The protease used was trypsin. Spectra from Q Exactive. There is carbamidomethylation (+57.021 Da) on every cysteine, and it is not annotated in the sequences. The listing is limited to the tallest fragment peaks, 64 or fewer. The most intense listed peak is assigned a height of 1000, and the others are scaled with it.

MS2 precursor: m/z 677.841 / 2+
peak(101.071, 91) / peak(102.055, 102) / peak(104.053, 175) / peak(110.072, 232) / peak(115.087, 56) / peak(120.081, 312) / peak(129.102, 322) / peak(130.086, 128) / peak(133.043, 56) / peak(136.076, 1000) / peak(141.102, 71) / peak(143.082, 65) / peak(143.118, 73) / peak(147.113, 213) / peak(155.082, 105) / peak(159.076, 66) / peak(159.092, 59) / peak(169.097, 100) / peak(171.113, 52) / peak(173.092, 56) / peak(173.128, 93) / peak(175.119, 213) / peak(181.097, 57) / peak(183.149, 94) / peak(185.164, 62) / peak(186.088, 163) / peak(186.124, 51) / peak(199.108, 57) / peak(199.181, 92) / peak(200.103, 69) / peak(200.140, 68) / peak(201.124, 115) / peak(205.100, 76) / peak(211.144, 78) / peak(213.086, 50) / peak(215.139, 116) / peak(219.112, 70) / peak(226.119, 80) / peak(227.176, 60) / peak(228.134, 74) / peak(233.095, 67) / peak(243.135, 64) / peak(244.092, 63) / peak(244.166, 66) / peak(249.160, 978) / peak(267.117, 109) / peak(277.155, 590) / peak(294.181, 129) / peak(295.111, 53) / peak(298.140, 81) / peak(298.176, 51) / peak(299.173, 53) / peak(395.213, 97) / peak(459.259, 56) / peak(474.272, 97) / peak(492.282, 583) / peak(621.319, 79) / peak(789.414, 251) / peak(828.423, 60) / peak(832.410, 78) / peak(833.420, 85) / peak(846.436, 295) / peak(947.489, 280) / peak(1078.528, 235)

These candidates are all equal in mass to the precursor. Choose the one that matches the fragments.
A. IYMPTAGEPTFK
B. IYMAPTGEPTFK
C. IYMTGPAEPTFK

C, IYMTGPAEPTFK. Per candidate, the matched b and y ions number 7 for A, 7 for B and 10 for C.

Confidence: firm
Annotation: 136.076 -> imm(Y), 249.160 -> a(2), 277.155 -> b(2), 492.282 -> y(4), 129.102 -> y(1)-H2O, 120.081 -> imm(F), 846.436 -> y(8), 947.489 -> y(9), 789.414 -> y(7), 1078.528 -> y(10), 147.113 -> y(1), 104.053 -> imm(M), 294.181 -> y(2), 130.086 -> y(1)-NH3, 267.117 -> internal-YM-CO, 155.082 -> internal-GP, 102.055 -> imm(E), 169.097 -> internal-PA, 395.213 -> y(7) 2+, 474.272 -> y(4)-H2O, 298.140 -> internal-PAE, 226.119 -> internal-GPA, 621.319 -> y(5), 205.100 -> internal-MT-CO, 141.102 -> internal-PA-CO, 233.095 -> internal-MT, 159.076 -> internal-TG, 828.423 -> y(8)-H2O, 199.108 -> internal-PT, 181.097 -> internal-PT-H2O, 295.111 -> internal-YM, 171.113 -> internal-PT-CO